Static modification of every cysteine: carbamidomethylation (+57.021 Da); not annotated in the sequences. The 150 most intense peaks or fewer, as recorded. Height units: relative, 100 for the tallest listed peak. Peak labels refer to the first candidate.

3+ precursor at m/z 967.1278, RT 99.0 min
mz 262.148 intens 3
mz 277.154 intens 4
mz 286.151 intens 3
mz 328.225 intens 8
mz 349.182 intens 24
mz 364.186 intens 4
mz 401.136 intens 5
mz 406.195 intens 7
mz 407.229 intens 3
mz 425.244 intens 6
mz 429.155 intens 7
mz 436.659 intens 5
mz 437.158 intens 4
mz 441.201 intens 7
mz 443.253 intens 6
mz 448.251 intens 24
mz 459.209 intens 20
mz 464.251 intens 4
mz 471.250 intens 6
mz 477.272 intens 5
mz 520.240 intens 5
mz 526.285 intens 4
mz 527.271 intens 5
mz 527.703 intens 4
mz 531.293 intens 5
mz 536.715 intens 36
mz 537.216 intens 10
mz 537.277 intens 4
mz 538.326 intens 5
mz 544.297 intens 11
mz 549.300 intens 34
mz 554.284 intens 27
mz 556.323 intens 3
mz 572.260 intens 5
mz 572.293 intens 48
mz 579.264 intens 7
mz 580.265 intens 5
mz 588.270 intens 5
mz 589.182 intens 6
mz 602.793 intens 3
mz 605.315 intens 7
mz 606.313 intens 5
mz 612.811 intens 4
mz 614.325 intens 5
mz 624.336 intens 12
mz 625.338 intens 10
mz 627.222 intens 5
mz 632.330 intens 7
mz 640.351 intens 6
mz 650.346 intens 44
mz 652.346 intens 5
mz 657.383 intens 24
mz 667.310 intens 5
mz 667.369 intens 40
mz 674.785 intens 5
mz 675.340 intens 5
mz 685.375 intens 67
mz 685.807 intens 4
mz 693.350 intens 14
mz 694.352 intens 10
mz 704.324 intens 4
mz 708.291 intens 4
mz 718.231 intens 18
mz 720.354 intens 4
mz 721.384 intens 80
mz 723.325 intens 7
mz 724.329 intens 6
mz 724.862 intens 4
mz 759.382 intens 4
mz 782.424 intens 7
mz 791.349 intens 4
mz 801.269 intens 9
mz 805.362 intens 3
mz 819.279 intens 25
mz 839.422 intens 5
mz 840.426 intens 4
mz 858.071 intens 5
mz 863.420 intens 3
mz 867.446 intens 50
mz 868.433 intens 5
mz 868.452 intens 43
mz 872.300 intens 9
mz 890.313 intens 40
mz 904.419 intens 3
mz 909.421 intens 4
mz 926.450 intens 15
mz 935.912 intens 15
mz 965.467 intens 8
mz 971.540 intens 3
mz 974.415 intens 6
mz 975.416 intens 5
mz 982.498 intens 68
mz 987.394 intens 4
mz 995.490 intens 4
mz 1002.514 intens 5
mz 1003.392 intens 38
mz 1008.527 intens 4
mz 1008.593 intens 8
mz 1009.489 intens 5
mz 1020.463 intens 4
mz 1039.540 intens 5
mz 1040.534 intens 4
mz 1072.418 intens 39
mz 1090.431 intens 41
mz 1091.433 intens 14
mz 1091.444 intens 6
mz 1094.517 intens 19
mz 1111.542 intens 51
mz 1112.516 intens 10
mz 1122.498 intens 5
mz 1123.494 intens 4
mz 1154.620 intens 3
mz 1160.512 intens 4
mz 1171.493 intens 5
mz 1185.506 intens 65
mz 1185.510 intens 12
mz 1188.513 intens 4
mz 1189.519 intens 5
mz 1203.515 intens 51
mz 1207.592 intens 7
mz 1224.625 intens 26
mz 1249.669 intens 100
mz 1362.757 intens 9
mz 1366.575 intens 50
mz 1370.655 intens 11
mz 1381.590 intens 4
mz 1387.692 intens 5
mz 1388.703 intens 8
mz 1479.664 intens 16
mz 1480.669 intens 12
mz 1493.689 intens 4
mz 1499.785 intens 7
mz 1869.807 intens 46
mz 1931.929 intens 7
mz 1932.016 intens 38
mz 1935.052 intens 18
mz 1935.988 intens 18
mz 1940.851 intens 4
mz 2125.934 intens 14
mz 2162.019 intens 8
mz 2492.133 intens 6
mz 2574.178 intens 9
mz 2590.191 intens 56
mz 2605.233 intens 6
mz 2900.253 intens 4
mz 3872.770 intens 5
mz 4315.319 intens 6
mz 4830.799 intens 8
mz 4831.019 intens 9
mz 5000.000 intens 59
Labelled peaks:
262.15  y2
349.18  y3
448.25  y4
549.30  y5
650.35  y6
721.38  y7
982.50  y9
1111.54  y10
1224.63  y11
612.81  y11^2
1387.69  y12
2162.02  y19
2590.19  y24
407.23  b4
464.25  b5
531.29  y5-H2O
632.33  y6-H2O
965.47  y9-NH3
1094.52  y10-NH3
1207.59  y11-NH3
1370.66  y12-NH3
1381.59  b14-H2O
364.19  SIY internal
406.20  YLE internal
429.16  PGGGC internal
477.27  LSIY internal
520.24  YLEN internal
589.18  PGGGCC internal
1388.70  y12 M+1
Best hit: [Gln->pyro-Glu]-QVVPGGGCCETALSIYLENFATTVSSR
ID confidence: strong
Mods: cyclisation to pyroglutamate on the N-terminus; Explained intensity: 25%; Bond coverage: 14 of 26; Measured neutral mass: 2898.362 Da; Order not fixed by the main ion series: Q1-V3, G6-C8, C9-I15, N19-F20, S26-R27

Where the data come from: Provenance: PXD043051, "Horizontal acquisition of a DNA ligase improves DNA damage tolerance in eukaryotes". Taxonomy: Adineta vaga. Recorded for this sample: material: whole animal soluble protein extract. The protein sample was treated with trypsin for digestion. Instrument | timsTOF Pro.